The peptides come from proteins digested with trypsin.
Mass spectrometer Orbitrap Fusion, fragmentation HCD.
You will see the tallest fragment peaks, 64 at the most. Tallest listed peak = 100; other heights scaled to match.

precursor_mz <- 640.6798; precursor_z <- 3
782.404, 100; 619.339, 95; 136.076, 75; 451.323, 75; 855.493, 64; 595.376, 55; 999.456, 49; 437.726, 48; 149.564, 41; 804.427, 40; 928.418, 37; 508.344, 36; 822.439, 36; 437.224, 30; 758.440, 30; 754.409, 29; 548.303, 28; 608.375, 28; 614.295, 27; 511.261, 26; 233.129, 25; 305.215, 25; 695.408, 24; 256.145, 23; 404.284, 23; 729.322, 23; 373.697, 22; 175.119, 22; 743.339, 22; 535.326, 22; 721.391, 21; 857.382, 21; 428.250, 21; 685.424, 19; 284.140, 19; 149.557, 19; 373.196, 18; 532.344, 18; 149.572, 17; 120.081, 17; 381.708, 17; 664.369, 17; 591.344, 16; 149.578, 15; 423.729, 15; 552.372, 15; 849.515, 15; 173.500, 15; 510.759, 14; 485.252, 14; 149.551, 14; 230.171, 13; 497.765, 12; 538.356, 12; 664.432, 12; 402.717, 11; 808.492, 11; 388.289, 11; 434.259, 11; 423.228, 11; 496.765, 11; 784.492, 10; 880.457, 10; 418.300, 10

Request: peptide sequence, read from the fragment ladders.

A neutral mass of 1919.018 Da follows from the precursor at m/z 640.6798 with charge 3+.

y ladder, starting at 19.018 for water plus a proton, read from the C-terminus:
y1 451.323: +432.305 = K(+304.21)
y2 538.356: +87.033 = S
y3 595.376: +57.020 = G
y4 758.440: +163.064 = Y
y5 855.493: +97.053 = P
Step from the last y ion to MH+: 1064.53 = an unread stretch

Reading from the N-terminal end, the b series starts at a proton (1.007):
b1 434.259: +433.252 = E with the terminal +304.21
b2 548.303: +114.044 = N
b3 619.339: +71.036 = A
b4 782.404: +163.065 = Y

The complement of y 855.493 lies 283.14 from b 782.404: a gap consistent with P + W

The steps fix (+304.21)-ENAY{283.14}PYGSK(+304.21), where a mass stands for residues that they leave open.

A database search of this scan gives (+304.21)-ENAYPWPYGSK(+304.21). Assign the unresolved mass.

The gap of 283.14 is PW, calculated 283.132.
Calculated mass 1919.007 Da; observed 1919.018 Da.

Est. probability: 99%
What each peak is: 451.323: y1 +K(+304.21); 538.356: y2 +S; 595.376: y3 +G; 758.440: y4 +Y; 855.493: y5 +P; 428.250: y5++; 434.259: b1 +(+304.21)-E; 548.303: b2 +N; 619.339: b3 +A; 782.404: b4 +Y; 591.344: a3; 754.409: a4; 136.076: immonium Y; 305.215: whole tag